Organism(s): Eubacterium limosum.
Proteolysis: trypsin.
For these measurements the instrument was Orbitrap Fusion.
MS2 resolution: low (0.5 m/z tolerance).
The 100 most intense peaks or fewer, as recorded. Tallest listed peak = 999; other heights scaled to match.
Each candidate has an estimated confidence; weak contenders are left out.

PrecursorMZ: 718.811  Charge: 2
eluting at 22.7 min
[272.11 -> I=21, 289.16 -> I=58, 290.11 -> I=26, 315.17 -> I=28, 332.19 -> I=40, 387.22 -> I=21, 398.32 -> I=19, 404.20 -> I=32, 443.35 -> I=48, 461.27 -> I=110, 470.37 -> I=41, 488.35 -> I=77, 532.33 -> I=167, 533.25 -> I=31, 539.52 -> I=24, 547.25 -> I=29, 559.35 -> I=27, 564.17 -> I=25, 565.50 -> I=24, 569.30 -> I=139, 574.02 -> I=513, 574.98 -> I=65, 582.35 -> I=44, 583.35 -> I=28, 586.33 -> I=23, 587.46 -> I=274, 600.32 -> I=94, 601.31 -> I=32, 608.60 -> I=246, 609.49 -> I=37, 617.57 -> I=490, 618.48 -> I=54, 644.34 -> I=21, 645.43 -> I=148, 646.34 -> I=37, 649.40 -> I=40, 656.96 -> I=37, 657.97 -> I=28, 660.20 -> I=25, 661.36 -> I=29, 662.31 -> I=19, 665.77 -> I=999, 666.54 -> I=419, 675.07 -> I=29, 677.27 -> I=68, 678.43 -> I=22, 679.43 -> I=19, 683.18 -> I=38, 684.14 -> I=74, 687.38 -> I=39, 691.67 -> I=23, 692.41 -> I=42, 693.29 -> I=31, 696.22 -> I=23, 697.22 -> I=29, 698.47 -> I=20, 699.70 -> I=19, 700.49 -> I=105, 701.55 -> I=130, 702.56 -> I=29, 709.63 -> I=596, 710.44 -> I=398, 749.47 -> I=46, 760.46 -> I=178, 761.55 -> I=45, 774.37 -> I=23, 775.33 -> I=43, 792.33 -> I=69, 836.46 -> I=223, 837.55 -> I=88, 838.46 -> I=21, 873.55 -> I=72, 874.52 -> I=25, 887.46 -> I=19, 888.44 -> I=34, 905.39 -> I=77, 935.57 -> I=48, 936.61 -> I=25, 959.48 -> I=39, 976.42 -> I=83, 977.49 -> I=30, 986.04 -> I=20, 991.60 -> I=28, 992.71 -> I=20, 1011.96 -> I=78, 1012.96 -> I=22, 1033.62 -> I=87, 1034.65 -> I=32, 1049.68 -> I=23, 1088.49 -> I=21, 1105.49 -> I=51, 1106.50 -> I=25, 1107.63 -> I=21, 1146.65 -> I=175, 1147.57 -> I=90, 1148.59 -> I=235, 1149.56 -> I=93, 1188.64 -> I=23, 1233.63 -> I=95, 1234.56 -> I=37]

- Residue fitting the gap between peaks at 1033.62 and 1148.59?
  The residue matching the gap of 114.97 is aspartate (D), residue mass 115.03.

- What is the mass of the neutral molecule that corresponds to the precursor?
  1435.607 Da, which is the difference m/z − 1.00728 multiplied by 2.

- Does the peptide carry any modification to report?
  Yes, it has carbamidomethylation on C1 and carbamidomethylation on C4.

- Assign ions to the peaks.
  332.19 y3; 461.27 y4; 532.33 y5; 645.43 y6; 760.46 y7; 873.55 y8; 1033.62 y9; 1148.59 y10; 289.16 b2; 404.20 b3; 564.17 b4; 677.27 b5; 792.33 b6; 905.39 b7; 976.42 b8; 1105.49 b9; 1233.63 b10; 443.35 y4-H2O; 272.11 b2-NH3; 387.22 b3-NH3; 547.25 b4-NH3; 660.20 b5-NH3; 774.37 b6-H2O; 775.33 b6-NH3; 887.46 b7-H2O; 888.44 b7-NH3; 959.48 b8-NH3; 1088.49 b9-NH3; 649.40 a5; 709.63 p-H2O 2+; 533.25 y5 M+1; 646.34 y6 M+1; 678.43 b5 M+1; 761.55 y7 M+1; 874.52 y8 M+1; 977.49 b8 M+1; 1034.65 y9 M+1; 1106.50 b9 M+1; 1149.56 y10 M+1; 1234.56 b10 M+1

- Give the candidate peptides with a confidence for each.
  C(cam)QDC(cam)LDLAEQGK (confidence 99%)

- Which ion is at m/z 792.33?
  The m/z 792.33 peak is b6, meaning the first 6 residues (CQDCLD), charge 1+.

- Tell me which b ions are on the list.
  b2, b3, b4, b5, b6, b7, b8, b9 and b10.